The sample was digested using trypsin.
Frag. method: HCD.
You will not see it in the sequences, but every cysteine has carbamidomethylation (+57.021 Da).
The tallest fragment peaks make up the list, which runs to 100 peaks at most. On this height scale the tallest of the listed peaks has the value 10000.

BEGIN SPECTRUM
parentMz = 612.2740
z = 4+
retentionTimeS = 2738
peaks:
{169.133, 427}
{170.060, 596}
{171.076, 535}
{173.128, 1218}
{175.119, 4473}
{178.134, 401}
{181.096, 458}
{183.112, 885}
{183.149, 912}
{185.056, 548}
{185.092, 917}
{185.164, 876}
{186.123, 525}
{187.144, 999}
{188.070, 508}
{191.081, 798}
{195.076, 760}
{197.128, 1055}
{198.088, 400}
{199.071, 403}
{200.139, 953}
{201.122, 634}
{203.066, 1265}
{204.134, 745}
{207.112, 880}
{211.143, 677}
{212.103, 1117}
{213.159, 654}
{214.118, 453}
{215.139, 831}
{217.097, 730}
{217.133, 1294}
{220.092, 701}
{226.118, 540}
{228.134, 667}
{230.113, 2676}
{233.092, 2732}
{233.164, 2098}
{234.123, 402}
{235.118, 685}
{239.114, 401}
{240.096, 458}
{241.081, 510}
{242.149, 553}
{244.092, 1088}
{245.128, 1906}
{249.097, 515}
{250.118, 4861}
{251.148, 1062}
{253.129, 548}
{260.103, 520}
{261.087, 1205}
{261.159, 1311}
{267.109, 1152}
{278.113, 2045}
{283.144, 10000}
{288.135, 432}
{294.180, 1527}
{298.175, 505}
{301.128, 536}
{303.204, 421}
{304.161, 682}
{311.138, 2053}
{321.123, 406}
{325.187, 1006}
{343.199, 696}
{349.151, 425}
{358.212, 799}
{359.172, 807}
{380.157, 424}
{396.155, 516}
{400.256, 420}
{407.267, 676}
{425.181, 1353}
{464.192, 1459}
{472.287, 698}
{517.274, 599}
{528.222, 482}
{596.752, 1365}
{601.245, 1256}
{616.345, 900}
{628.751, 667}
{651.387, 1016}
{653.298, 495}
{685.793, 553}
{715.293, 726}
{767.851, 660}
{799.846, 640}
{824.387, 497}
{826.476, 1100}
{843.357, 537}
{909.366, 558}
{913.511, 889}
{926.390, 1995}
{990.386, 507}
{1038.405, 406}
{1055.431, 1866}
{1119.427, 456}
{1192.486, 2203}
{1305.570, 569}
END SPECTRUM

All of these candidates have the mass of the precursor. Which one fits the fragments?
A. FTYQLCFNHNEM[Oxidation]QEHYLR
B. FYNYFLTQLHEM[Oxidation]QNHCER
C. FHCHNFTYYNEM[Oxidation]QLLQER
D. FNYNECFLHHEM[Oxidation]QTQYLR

Option B. b and y ions matched to peaks: 1 for A, 13 for B, 2 for C and 2 for D.

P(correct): 99%
Ion assignments: y1 at 175.119, a2 at 283.144, y4(2+) at 301.128, y2 at 304.161, b2 at 311.138, internal LTQ-H2O at 325.187, internal LTQ at 343.199, b3 at 425.181, y3 at 464.192, y9-CH4SO(2+) at 596.752, y4 at 601.245, y9(2+) at 628.751, y5 at 715.293, y12(2+) at 799.846, y6 at 843.357, y7-CH4SO at 926.390, y7 at 990.386, y8-CH4SO at 1055.431, y8 at 1119.427, y9-CH4SO at 1192.486, y10-CH4SO at 1305.570